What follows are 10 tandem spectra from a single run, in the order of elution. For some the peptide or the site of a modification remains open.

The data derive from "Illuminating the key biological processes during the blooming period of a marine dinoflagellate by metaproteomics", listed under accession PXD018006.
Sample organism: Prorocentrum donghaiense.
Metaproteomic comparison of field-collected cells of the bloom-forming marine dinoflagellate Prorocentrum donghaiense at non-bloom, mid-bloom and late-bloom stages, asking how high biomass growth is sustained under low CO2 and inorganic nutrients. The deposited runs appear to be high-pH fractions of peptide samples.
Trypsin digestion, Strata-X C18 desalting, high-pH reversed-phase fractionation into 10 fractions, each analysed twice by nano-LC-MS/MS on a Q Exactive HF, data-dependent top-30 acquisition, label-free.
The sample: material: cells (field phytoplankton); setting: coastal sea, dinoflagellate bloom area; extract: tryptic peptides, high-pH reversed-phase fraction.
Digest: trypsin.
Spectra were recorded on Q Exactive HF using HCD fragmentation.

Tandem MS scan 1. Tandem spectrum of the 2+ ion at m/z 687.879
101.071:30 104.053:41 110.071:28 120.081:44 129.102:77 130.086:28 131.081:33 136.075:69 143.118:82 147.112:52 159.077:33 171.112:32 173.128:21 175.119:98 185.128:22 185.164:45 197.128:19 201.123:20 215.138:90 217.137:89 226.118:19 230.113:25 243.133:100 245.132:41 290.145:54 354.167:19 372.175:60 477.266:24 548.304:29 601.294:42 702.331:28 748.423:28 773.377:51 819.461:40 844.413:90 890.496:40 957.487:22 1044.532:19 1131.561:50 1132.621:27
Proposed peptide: IEELAASIATQTK
Confidence in the match: moderate, 75%
Close rivals: other - very low, 25%
Annotated peaks: 147.112 (y1), 477.266 (y4), 548.304 (y5), 748.423 (y7), 819.461 (y8), 890.496 (y9), 1132.621 (y11), 243.133 (b2), 372.175 (b3), 129.102 (y1-H2O), 130.086 (y1-NH3), 354.167 (b3-H2O), 215.138 (a2), 230.113 (int(AAS)), 101.071 (imm Q)

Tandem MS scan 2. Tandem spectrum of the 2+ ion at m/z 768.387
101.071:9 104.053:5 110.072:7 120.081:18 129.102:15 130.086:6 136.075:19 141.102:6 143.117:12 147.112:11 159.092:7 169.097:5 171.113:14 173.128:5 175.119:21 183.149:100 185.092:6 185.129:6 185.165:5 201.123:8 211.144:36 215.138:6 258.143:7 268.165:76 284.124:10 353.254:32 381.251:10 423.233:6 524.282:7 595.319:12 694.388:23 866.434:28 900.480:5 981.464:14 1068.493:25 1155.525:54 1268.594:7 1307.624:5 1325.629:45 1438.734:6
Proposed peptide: PLGLSSDGDVATFTR
Confidence in the match: very high, 99%
Stretches of unproven order: P1-L2, G8-D9, F13-T14
Annotated peaks: 175.119 (y1), 423.233 (y3), 524.282 (y4), 595.319 (y5), 694.388 (y6), 866.434 (y8), 981.464 (y9), 1068.493 (y10), 1155.525 (y11), 1325.629 (y13), 211.144 (b2), 268.165 (b3), 381.251 (b4), 1307.624 (y13-H2O), 183.149 (a2), 353.254 (a4), 143.117 (int(LG-CO)), 171.113 (int(LG)), 173.128 (int(LS-CO)), 201.123 (int(LS)), 258.143 (int(GLS)), 120.081 (imm F)

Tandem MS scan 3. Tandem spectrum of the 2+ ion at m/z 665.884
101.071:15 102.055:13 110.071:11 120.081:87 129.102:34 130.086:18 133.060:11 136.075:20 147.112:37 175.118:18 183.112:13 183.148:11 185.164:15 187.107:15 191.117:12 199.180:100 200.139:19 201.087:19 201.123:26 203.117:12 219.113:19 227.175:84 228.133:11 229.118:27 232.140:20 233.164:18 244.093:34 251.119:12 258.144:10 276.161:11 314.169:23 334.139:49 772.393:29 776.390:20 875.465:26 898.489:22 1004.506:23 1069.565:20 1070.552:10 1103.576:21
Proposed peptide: LLVEVQQEMLK isolated at M+1
Confidence in the match: high, 90%
Stretches of unproven order: Q6-M9
Annotated peaks: 147.112 (y1), 776.390 (y6), 875.465 (y7), 1004.506 (y8), 1103.576 (y9), 227.175 (b2), 1070.552 (b9), 129.102 (y1-H2O), 130.086 (y1-NH3), 199.180 (a2), 101.071 (imm Q), 102.055 (imm E)

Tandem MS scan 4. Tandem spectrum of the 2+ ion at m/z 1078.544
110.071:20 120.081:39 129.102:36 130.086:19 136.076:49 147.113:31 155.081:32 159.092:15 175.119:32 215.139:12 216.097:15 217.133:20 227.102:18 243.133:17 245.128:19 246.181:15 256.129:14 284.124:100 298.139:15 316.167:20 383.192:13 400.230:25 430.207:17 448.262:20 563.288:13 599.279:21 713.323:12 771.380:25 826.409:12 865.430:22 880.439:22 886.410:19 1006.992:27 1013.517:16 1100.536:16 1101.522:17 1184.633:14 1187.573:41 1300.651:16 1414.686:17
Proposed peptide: LEESALNDVAVHTLIENMR isolated at M+2
Confidence in the match: very low, 20%
Close rivals: LEESALN(deam)DVAVHTLIENMR isolated at M+1 - very low, 15%; other - moderate, 65%
The 1 Da shift has two readings: isotope or deamidation.
Annotated peaks, taking the likeliest candidate: 175.119 (y1), 1013.517 (y8), 243.133 (b2), 215.139 (a2), 110.071 (imm H)

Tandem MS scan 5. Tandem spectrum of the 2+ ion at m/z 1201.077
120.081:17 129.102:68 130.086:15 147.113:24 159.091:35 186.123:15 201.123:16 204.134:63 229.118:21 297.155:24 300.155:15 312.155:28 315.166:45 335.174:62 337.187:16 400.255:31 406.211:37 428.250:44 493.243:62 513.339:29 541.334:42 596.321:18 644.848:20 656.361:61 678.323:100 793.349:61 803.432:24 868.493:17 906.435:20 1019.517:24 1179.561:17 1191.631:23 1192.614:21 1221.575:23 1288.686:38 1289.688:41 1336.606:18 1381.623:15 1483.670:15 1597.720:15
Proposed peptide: KADILDFNFDSDLIDGQSAMGK isolated at M+1
Confidence in the match: very high, 99%
Stretches of unproven order: K1-D3, S11-D12, G16-Q17
Annotated peaks: 147.113 (y1), 204.134 (y2), 335.174 (y3), 406.211 (y4), 493.243 (y5), 678.323 (y7), 793.349 (y8), 906.435 (y9), 1019.517 (y10), 1221.575 (y12), 1336.606 (y13), 1483.670 (y14), 1597.720 (y15), 315.166 (b3), 428.250 (b4), 541.334 (b5), 656.361 (b6), 803.432 (b7), 1179.561 (b10), 1381.623 (b12), 129.102 (y1-H2O), 130.086 (y1-NH3), 186.123 (y2-H2O), 297.155 (b3-H2O), 400.255 (a4), 513.339 (a5), 201.123 (int(DI-CO)), 229.118 (int(DI)), 300.155 (int(ADI)), 120.081 (imm F)

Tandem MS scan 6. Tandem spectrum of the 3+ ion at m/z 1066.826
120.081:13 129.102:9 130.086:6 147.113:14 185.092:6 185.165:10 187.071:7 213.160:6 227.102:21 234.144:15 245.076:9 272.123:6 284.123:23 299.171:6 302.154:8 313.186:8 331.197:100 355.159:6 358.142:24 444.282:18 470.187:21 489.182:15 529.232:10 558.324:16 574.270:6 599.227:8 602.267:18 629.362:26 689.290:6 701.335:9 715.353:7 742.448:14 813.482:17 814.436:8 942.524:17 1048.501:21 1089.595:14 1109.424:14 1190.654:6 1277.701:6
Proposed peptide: LVPEMMLSSMSDPADADESTFEALANLPSK isolated at M+2
Confidence in the match: high, 90%
Stretches of unproven order: L1-V2, P3-M6, L7-T20
Annotated peaks: 147.113 (y1), 234.144 (y2), 331.197 (y3), 444.282 (y4), 558.324 (y5), 629.362 (y6), 742.448 (y7), 813.482 (y8), 942.524 (y9), 1089.595 (y10), 213.160 (b2), 701.335 (b6), 129.102 (y1-H2O), 130.086 (y1-NH3), 313.186 (y3-H2O), 185.165 (a2), 185.092 (int(PS)), 187.071 (int(AD)), 227.102 (int(PE)), 245.076 (int(DE)), 284.123 (int(DPA)), 299.171 (int(LAN)), 355.159 (int(PADA)), 358.142 (int(PEM)), 470.187 (int(PADAD)), 489.182 (int(PEMM)), 599.227 (int(PADADE)), 602.267 (int(PEMML)), 120.081 (imm F)

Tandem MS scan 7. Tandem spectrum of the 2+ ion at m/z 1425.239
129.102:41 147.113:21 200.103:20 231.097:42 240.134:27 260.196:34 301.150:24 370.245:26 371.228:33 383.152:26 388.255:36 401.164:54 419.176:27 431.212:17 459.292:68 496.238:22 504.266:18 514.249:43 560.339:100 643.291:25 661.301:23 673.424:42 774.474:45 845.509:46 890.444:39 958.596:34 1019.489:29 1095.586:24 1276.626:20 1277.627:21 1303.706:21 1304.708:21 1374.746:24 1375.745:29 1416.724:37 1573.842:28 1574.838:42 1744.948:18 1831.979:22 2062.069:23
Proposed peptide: TETSIEKTESGIAQAKED(me)IATLTASIK
Confidence in the match: very low, 15%
Close rivals: TETSIEKTESGIAQAKE(me)DIATLTASIK - very low, 10%; TETSIEKTESGIAQAK(me)EDIATLTASIK - very low, 10%; other - moderate, 65%
Localization is not certain.
Annotated peaks, taking the likeliest candidate: 147.113 (y1), 260.196 (y2), 231.097 (b2), 419.176 (b4), 661.301 (b6), 890.444 (b8), 1019.489 (b9), 1276.626 (b12), 129.102 (y1-H2O), 401.164 (b4-H2O), 514.249 (b5-H2O), 643.291 (b6-H2O), 1416.724 (precursor-NH3++), 371.228 (int(IEK)), 431.212 (int(ETSI)), 1277.627 (b12 iso1)

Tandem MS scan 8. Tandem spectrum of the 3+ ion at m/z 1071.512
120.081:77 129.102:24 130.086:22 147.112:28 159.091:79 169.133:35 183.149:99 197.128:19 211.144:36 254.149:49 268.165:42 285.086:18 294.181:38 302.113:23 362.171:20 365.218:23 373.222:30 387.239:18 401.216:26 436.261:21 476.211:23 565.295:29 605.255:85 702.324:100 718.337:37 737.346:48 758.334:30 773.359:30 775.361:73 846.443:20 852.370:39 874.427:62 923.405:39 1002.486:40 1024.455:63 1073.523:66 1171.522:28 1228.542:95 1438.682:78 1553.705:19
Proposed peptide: AFE(me)NELGVQAPVGYWDPLGFAADGDVDAFK
Confidence in the match: very low, 35%
Close rivals: other - moderate, 65%
Annotated peaks: 147.112 (y1), 294.181 (y2), 365.218 (y3), 362.171 (b3), 476.211 (b4), 605.255 (b5), 718.337 (b6), 775.361 (b7), 874.427 (b8), 1002.486 (b9), 1073.523 (b10), 129.102 (y1-H2O), 130.086 (y1-NH3), 758.334 (b7-NH3), 169.133 (int(PV-CO)), 183.149 (int(PL-CO)), 197.128 (int(PV)), 211.144 (int(PL)), 254.149 (int(PVG)), 268.165 (int(APV)), 302.113 (int(WD)), 120.081 (imm F), 159.091 (imm W)

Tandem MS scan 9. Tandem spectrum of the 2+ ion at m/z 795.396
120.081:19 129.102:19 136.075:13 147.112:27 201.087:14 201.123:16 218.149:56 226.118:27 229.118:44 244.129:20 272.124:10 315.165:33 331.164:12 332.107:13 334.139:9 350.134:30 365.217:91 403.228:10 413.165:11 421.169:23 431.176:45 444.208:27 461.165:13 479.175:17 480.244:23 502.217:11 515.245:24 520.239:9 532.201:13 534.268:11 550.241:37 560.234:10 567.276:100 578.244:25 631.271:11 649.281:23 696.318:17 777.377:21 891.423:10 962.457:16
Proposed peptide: (carb)-SIAEALADEIMNAAK
Confidence in the match: high, 90%
Stretches of unproven order: S1-I2, D8-I10, N12-A13
Annotated peaks: 147.112 (y1), 218.149 (y2), 403.228 (y4), 534.268 (y5), 891.423 (y8), 962.457 (y9), 244.129 (b2), 315.165 (b3), 444.208 (b4), 515.245 (b5), 129.102 (y1-H2O), 201.123 (y2-NH3), 226.118 (b2-H2O), 272.124 (int(AEA))

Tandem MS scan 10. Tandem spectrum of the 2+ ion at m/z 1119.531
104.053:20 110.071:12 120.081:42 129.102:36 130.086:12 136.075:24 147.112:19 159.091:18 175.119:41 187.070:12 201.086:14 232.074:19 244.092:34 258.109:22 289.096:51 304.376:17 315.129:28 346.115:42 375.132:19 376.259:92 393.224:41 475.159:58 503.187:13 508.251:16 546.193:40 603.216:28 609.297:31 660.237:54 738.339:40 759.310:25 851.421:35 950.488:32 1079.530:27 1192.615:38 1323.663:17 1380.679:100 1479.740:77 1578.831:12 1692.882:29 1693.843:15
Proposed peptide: (carb)-GMGGEAGGVVGMLEVIETDFAR
Confidence in the match: high, 90%
Stretches of unproven order: G1-M2, F20-A21
Annotated peaks: 175.119 (y1), 393.224 (y3), 508.251 (y4), 609.297 (y5), 738.339 (y6), 851.421 (y7), 950.488 (y8), 1079.530 (y9), 1192.615 (y10), 1323.663 (y11), 1380.679 (y12), 1479.740 (y13), 1578.831 (y14), 1692.882 (y16), 232.074 (b2), 289.096 (b3), 346.115 (b4), 475.159 (b5), 546.193 (b6), 603.216 (b7), 660.237 (b8), 759.310 (b9), 187.070 (int(GE)), 201.086 (int(EA)), 244.092 (int(GGE)), 258.109 (int(GEA)), 315.129 (int(GGEA)), 375.132 (int(MGGE)), 104.053 (imm M), 120.081 (imm F)